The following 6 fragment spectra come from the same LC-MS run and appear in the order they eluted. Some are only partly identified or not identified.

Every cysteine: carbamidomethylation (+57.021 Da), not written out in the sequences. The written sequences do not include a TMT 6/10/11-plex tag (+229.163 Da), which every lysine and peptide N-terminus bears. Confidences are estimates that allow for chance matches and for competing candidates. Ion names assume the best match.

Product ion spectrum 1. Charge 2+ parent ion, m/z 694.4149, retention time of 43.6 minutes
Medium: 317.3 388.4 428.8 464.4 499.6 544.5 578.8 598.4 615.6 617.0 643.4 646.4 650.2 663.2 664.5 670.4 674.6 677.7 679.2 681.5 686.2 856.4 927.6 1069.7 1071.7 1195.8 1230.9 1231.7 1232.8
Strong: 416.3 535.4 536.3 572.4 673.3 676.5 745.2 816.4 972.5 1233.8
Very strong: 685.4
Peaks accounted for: none made
Proposed sequence: unidentified

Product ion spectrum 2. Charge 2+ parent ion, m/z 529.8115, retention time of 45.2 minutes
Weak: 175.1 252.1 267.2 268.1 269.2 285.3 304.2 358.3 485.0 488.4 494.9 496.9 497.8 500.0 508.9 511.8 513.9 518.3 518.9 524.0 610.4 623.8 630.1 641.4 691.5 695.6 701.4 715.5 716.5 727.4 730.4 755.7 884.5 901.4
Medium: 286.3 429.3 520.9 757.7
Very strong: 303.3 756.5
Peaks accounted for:
175.1 y1
303.3 y2
358.3 b1
429.3 b2
641.4 b4
756.5 b5
884.5 b6
285.3 y2-H2O
286.3 y2-NH3
520.9 prec-H2O^2+
757.7 b5 isotope
Proposed sequence: QAVIDQR
P(correct): 0.70

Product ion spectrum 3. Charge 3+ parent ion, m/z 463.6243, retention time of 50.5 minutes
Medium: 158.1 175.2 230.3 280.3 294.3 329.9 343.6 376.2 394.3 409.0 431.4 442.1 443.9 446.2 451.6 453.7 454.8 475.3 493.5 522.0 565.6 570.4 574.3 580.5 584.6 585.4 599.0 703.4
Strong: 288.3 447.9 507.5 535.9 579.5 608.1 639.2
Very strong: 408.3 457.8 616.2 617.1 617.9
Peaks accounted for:
175.2 y1
376.2 y4
475.3 y5
574.3 y6
703.4 y7
294.3 b1^2+
408.3 b3^2+
507.5 b5^2+
535.9 b6^2+
579.5 b7^2+
608.1 b8^2+
158.1 y1-NH3
570.4 b7-H2O^2+
599.0 b8-H2O^2+
Proposed sequence: KVEVVGSGR
P(correct): 0.98

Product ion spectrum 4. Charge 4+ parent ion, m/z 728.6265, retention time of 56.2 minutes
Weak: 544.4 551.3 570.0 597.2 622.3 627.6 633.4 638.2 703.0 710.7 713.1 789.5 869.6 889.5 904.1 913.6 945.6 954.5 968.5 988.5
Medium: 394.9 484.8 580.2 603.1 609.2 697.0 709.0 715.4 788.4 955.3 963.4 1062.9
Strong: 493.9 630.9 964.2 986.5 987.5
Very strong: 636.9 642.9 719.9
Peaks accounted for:
788.4 y7
394.9 y7^2+
889.5 y8
986.5 y9
493.9 y9^2+
544.4 y10^2+
869.6 b12^2+
580.2 b12^3+
609.2 b13^3+
963.4 b14^2+
642.9 b14^3+
709.0 b16^3+
968.5 y9-H2O
603.1 b7-H2O^2+ or b13-H2O^3+
789.5 y7 isotope
987.5 y9 isotope
Proposed sequence: TQHAKPTIDEASSTPTPDGQTDR
P(correct): 0.90

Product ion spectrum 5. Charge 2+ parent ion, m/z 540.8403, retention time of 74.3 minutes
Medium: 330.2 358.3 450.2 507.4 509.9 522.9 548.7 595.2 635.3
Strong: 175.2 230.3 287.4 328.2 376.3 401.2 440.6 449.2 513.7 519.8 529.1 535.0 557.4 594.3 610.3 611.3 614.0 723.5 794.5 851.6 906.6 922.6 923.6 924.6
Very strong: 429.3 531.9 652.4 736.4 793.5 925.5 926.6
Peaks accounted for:
175.2 y1
652.4 y6
723.5 y7
794.5 y8
358.3 b2
429.3 b3
736.4 b6
793.5 b7
906.6 b8
328.2 y3-NH3
330.2 a2
401.2 a3
531.9 prec-H2O^2+
Proposed sequence: GAAPPLGLR
P(correct): 0.90

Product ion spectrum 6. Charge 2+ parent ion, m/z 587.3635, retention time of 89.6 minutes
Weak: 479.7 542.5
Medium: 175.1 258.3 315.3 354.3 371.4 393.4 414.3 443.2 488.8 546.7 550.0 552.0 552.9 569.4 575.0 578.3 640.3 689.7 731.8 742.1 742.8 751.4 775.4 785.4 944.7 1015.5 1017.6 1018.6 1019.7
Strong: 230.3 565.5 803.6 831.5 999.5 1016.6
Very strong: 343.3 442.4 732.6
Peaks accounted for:
175.1 y1
371.4 y3
732.6 y6
831.5 y7
343.3 b1
442.4 b2
640.3 b4
803.6 b5
999.5 b7
354.3 y3-NH3
785.4 b5-H2O
315.3 a1
414.3 a2
578.3 prec-H2O^2+
443.2 b2 isotope
Proposed sequence: LVPTYPVR
P(correct): 0.75

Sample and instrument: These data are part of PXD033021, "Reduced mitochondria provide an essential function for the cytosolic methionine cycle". Sample organism: Paratrimastix pyriformis. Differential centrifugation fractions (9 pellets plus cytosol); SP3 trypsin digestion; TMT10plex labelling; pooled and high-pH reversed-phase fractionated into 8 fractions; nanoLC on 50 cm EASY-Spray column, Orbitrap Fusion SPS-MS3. Digestion protease: trypsin. Precursors were fragmented using CID; instrument: Orbitrap Fusion. Fragments were measured at unit resolution, so match them within 0.5 m/z.